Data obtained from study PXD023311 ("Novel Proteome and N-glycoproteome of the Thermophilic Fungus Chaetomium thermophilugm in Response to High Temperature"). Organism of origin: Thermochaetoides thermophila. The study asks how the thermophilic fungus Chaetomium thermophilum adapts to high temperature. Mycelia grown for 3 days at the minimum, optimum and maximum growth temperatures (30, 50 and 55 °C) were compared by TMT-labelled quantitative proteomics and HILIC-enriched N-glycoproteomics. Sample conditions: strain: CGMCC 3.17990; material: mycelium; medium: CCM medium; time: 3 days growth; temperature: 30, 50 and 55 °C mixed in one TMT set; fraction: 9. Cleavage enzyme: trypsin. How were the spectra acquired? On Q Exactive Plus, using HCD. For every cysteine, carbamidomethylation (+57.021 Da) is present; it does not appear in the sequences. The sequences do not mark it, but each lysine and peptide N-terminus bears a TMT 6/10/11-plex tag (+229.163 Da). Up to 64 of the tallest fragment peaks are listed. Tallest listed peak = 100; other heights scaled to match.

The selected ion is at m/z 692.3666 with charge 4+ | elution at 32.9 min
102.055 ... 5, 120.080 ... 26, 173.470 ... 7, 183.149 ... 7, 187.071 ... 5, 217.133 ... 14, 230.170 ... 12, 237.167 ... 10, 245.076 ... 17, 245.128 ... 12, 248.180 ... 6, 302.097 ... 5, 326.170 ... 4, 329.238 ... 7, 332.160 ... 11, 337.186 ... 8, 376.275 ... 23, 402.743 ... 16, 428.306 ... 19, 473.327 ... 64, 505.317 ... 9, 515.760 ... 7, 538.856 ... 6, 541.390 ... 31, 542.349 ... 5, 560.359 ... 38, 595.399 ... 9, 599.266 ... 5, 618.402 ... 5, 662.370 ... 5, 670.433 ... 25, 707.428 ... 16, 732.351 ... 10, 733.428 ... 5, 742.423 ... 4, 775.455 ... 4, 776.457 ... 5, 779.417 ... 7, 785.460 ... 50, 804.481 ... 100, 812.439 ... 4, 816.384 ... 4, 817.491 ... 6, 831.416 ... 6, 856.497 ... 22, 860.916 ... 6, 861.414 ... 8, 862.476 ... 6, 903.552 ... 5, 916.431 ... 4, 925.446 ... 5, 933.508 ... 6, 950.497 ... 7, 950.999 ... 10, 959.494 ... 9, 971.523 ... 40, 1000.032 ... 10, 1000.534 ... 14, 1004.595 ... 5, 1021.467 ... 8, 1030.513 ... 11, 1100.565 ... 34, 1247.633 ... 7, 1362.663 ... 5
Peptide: VVIEDADEFDGTELTVPFSPK
How sure: 0.99
Monoisotopic mass: 2765.4417 Da; Mass error: -1.6 ppm; Matched intensity: 73%; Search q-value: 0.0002; Protein: glutamine--tRNA ligase (CTHT_0030930, G0S470); Location: 437-457; Precursor neutral mass: 2765.437 Da; Residues the ladder does not order: G11-L14
Marked peaks: 376.275 = y(1)+; 473.327 = y(2)+; 237.167 = y(2)++; 560.359 = y(3)+; 707.428 = y(4)+; 804.481 = y(5)+; 402.743 = y(5)++; 903.552 = y(6)+; 1004.595 = y(7)+; 329.238 = b(1)+; 428.306 = b(2)+; 541.390 = b(3)+; 670.433 = b(4)+; 785.460 = b(5)+; 856.497 = b(6)+; 971.523 = b(7)+; 1100.565 = b(8)+; 1247.633 = b(9)+; 1362.663 = b(10)+; 542.349 = y(3)-H2O+; 187.071 = internal-DA; 217.133 = internal-PF-CO; 245.076 = internal-ED; 245.128 = internal-PF; 302.097 = internal-DAD; 332.160 = internal-PFS; 102.055 = immonium E; 120.080 = immonium F; 230.170 = tag ion